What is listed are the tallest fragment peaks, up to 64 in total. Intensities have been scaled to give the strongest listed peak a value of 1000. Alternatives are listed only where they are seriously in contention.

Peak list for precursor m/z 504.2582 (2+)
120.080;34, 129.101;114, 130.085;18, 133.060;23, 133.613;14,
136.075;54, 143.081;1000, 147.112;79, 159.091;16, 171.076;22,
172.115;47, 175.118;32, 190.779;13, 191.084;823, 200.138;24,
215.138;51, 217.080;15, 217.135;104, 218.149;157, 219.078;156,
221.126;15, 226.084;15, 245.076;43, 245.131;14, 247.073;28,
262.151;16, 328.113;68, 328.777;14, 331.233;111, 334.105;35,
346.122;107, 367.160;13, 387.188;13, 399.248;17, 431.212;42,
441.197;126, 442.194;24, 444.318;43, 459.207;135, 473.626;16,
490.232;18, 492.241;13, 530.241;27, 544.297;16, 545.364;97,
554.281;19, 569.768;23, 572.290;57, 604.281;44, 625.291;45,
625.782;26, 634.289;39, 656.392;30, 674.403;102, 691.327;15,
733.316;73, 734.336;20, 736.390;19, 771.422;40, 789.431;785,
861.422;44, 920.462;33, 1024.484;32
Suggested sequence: SMDETLIAK (0.99)
Modifications: none
Monoisotopic mass: 1006.5005 Da
Precursor error: +1.3 ppm
Intensity explained: 58%
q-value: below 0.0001
Protein match: Serine/threonine-protein phosphatase 6 regulatory subunit (saps-1, B2D6K9)
Taxon: Caenorhabditis elegans
Residues the ladder does not order: none
Peak assignments: 129.101 = y1-H2O | 130.085 = y1-NH3 | 147.112 = y1 | 191.084 = a2 | 200.138 = y2-H2O | 215.138 = TL internal | 217.080 = DE-CO internal | 218.149 = y2 | 219.078 = b2 | 245.076 = DE internal | 247.073 = MD internal | 328.113 = DET-H2O internal | 331.233 = y3 | 334.105 = b3 | 346.122 = DET internal | 444.318 = y4 | 459.207 = DETL internal | 545.364 = y5 | 656.392 = y6-H2O | 674.403 = y6 | 771.422 = y7-H2O | 789.431 = y7 | 920.462 = y8

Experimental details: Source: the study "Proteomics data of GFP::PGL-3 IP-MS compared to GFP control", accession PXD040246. The specimen is from Caenorhabditis elegans. Sample details: material: embryos; treatment: heat stress (26 °C); extract: GFP-Trap immunoprecipitation. The protease used was trypsin. Data were collected with HCD fragmentation on Orbitrap Exploris 480.